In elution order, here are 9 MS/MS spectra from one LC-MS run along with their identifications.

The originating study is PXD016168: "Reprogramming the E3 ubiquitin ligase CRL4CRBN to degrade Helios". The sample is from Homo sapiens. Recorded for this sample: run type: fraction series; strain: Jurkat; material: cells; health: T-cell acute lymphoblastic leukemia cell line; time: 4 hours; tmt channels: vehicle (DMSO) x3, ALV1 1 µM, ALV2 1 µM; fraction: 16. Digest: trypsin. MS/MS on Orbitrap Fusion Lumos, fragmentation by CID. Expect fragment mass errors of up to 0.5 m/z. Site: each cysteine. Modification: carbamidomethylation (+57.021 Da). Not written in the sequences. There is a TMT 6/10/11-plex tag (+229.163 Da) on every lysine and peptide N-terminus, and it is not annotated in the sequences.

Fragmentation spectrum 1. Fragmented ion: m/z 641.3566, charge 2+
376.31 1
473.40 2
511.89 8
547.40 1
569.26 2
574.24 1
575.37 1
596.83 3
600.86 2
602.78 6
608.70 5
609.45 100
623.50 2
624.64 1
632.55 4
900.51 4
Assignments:
m/z 376.31: y1
m/z 632.55: precursor-H2O^2+
Leading candidate: NACAM[+15.9949]LK (90%)

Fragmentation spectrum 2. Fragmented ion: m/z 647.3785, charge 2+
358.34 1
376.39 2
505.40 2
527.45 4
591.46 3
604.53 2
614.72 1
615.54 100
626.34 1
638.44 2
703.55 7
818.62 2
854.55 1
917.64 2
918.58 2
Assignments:
m/z 376.39: y1
m/z 505.40: y2
m/z 604.53: y3
m/z 703.55: y4
m/z 917.64: y6
m/z 591.46: b3
m/z 358.34: y1-H2O
Leading candidate: M[+15.9949]VDVVEK (90%)

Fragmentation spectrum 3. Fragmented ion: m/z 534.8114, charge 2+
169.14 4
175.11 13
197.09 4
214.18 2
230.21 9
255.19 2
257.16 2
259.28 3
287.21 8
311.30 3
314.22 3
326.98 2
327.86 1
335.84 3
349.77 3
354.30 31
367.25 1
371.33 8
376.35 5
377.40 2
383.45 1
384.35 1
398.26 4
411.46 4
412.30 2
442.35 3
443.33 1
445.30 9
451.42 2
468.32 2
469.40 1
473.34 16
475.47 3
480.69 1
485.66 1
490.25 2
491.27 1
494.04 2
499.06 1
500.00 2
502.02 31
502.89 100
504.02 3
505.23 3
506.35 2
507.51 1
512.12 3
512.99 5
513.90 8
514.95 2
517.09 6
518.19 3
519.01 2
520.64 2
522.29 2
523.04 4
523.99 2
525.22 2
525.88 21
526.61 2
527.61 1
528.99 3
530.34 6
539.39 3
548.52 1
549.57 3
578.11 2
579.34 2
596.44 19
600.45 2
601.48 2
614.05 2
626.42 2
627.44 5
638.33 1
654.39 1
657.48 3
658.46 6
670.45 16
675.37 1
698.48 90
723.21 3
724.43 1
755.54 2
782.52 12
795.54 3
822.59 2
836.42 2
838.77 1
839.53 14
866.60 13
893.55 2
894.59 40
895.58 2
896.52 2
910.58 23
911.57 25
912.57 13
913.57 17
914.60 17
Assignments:
m/z 175.11: y1
m/z 371.33: y3
m/z 442.35: y4
m/z 539.39: y5
m/z 596.44: y6
m/z 782.52: y7
m/z 287.21: b1
m/z 473.34: b2
m/z 530.34: b3
m/z 627.44: b4
m/z 698.48: b5
m/z 795.54: b6
m/z 894.59: b7
m/z 354.30: y3-NH3
m/z 259.28: a1
m/z 445.30: a2
m/z 670.45: a5
m/z 866.60: a7
m/z 525.88: precursor-H2O^2+
m/z 895.58: b7 iso1
Leading candidate: GWGPAPVR (99%)

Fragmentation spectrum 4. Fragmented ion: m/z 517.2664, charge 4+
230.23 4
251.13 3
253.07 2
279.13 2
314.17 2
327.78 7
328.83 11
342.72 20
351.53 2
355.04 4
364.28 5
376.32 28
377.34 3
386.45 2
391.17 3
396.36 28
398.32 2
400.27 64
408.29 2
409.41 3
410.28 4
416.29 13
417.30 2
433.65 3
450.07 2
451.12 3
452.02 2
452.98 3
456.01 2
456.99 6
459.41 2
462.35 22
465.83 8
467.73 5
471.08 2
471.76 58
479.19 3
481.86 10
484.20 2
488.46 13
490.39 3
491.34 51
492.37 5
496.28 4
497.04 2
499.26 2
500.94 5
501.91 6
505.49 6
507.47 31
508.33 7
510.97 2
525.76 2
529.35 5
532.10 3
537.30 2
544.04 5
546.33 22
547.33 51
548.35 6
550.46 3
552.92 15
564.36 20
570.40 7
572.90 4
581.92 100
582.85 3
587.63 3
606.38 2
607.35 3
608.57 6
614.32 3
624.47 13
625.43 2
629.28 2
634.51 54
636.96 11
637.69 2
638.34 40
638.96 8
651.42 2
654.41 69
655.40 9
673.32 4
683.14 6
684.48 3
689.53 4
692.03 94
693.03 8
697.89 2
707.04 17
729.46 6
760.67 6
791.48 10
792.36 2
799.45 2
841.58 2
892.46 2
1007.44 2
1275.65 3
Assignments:
m/z 376.32: y1
m/z 491.34: y2
m/z 654.41: y3
m/z 791.48: y4
m/z 396.36: y4^2+
m/z 488.46: y6^2+
m/z 552.92: y7^2+
m/z 634.51: y8^2+
m/z 692.03: y9^2+
m/z 507.47: y10^3+
m/z 416.29: b2
m/z 547.33: b3
m/z 684.48: b4
m/z 342.72: b4^2+
m/z 799.45: b5
m/z 400.27: b5^2+
m/z 481.86: b6^2+
m/z 546.33: b7^2+
m/z 581.92: b8^2+
m/z 1275.65: b9
m/z 638.34: b9^2+
m/z 707.04: b10^2+
m/z 471.76: b10^3+
m/z 564.36: b12^3+
m/z 529.35: b3-H2O
m/z 377.34: y1 iso1
m/z 417.30: b2 iso1
m/z 492.37: y2 iso1
m/z 548.35: b3 iso1
m/z 655.40: y3 iso1
m/z 792.36: y4 iso1
Leading candidate: VSMHDYEALHYDK (99%)

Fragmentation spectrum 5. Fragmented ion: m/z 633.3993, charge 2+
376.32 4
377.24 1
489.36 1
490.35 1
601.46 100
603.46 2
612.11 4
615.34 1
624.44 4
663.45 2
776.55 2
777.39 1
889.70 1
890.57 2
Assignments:
m/z 376.32: y1
m/z 489.36: y2
m/z 663.45: y4
m/z 603.46: b3
m/z 890.57: b6
m/z 624.44: precursor-H2O^2+
Leading candidate: M[+15.9949]LISSIK (90%)

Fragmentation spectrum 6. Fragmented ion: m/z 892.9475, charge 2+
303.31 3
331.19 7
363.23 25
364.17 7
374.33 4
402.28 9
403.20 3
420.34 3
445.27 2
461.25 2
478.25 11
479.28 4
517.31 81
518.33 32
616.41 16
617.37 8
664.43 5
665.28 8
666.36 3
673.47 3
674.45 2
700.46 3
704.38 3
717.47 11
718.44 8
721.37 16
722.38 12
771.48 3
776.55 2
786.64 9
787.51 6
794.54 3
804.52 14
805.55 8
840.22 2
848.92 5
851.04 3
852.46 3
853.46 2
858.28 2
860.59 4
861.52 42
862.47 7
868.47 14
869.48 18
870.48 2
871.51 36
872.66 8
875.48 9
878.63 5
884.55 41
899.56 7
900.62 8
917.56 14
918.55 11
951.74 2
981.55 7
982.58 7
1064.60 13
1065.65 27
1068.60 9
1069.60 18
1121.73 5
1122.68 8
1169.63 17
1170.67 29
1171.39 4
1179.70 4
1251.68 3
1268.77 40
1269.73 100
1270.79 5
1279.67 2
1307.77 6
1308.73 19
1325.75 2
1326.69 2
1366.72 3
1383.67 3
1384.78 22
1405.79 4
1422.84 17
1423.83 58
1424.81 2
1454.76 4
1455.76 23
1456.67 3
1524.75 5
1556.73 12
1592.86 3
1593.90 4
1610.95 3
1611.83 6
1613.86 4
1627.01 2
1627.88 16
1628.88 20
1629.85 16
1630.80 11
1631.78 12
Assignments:
m/z 363.23: y3
m/z 478.25: y4
m/z 664.43: y6
m/z 721.37: y7
m/z 868.47: y8
m/z 981.55: y9
m/z 1068.60: y10
m/z 1169.63: y11
m/z 1268.77: y12
m/z 1383.67: y13
m/z 1454.76: y14
m/z 331.19: b1
m/z 402.28: b2
m/z 517.31: b3
m/z 616.41: b4
m/z 717.47: b5
m/z 804.52: b6
m/z 917.56: b7
m/z 1064.60: b8
m/z 1121.73: b9
m/z 1307.77: b11
m/z 1422.84: b12
m/z 1610.95: b14
m/z 461.25: y4-NH3
m/z 704.38: y7-NH3
m/z 1251.68: y12-NH3
m/z 1366.72: y13-NH3
m/z 786.64: b6-H2O
m/z 899.56: b7-H2O
m/z 1592.86: b14-H2O
m/z 303.31: a1
m/z 374.33: a2
m/z 776.55: a6
m/z 364.17: y3 iso1
m/z 403.20: b2 iso1
m/z 479.28: y4 iso1
m/z 518.33: b3 iso1
m/z 617.37: b4 iso1
m/z 805.55: b6 iso1
Leading candidate: TADVTSLFGGEDTSR (99%)

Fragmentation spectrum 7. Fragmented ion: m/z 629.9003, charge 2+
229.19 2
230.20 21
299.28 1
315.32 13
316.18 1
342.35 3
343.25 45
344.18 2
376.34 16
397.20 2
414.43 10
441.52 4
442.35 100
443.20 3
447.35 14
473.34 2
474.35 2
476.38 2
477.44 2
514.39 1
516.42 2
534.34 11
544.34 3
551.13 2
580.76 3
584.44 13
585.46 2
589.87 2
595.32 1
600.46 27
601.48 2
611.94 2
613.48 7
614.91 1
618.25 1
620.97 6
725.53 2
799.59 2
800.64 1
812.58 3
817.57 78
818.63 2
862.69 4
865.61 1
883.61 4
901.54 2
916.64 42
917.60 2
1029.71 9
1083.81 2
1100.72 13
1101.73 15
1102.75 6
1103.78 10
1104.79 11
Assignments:
m/z 376.34: y1
m/z 447.35: y2
m/z 534.34: y3
m/z 817.57: y5
m/z 916.64: y6
m/z 343.25: b1
m/z 442.35: b2
m/z 725.53: b4
m/z 812.58: b5
m/z 883.61: b6
m/z 516.42: y3-H2O
m/z 613.48: y4-H2O
m/z 799.59: y5-H2O
m/z 315.32: a1
m/z 414.43: a2
m/z 600.46: a3
m/z 620.97: precursor-H2O^2+
m/z 443.20: b2 iso1
m/z 800.64: y5-H2O iso1
m/z 818.63: y5 iso1
m/z 917.60: y6 iso1
Leading candidate: LVWPSAK (99%)

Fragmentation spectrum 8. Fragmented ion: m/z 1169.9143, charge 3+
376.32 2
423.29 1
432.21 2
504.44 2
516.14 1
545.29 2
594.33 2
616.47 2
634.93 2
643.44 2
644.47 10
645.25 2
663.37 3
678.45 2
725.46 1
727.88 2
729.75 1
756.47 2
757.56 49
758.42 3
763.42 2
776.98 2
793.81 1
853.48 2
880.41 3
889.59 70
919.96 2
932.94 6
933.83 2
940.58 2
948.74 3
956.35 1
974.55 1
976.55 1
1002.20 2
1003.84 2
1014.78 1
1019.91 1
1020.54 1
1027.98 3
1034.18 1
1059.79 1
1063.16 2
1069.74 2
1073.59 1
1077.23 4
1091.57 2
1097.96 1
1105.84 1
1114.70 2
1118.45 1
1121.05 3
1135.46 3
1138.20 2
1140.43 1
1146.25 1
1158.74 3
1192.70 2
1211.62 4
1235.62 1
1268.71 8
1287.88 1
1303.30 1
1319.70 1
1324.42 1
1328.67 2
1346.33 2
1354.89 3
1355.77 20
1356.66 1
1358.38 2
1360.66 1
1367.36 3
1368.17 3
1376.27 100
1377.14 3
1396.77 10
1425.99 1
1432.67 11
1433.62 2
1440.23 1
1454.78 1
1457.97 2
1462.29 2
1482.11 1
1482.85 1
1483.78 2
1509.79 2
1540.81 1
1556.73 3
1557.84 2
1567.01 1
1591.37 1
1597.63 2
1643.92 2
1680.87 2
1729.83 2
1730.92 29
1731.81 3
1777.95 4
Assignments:
m/z 1211.62: y9
m/z 1268.71: y10
m/z 634.93: y10^2+
m/z 1355.77: y11
m/z 678.45: y11^2+
m/z 727.88: y12^2+
m/z 1680.87: y14
m/z 1777.95: y15
m/z 889.59: y15^2+
m/z 932.94: y16^2+
m/z 1121.05: y20^2+
m/z 1376.27: y25^2+
m/z 1432.67: y26^2+
m/z 644.47: b4
m/z 757.56: b5
m/z 1354.89: b11
m/z 1643.92: b14
m/z 1730.92: b15
m/z 1077.23: b19^2+
m/z 1457.97: b27^2+
m/z 1367.36: y25-H2O^2+
m/z 758.42: b5 iso1
m/z 1356.66: y11 iso1
m/z 1731.81: b15 iso1
Leading candidate: DSLVLPPTQSSSDSSPPEVSGPSSSQMSMK (99%)

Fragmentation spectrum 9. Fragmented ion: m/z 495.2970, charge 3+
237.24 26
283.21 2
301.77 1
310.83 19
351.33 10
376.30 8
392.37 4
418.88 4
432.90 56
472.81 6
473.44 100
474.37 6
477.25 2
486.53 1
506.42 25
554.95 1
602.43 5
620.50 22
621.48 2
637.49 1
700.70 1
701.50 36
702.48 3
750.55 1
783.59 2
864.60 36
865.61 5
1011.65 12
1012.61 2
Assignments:
m/z 376.30: y1
m/z 473.44: y2
m/z 237.24: y2^2+
m/z 620.50: y3
m/z 310.83: y3^2+
m/z 783.59: y4
m/z 392.37: y4^2+
m/z 701.50: b4
m/z 351.33: b4^2+
m/z 864.60: b5
m/z 432.90: b5^2+
m/z 1011.65: b6
m/z 621.48: y3 iso1
m/z 702.48: b4 iso1
m/z 1012.61: b6 iso1
Leading candidate: MIQVYFPK (99%)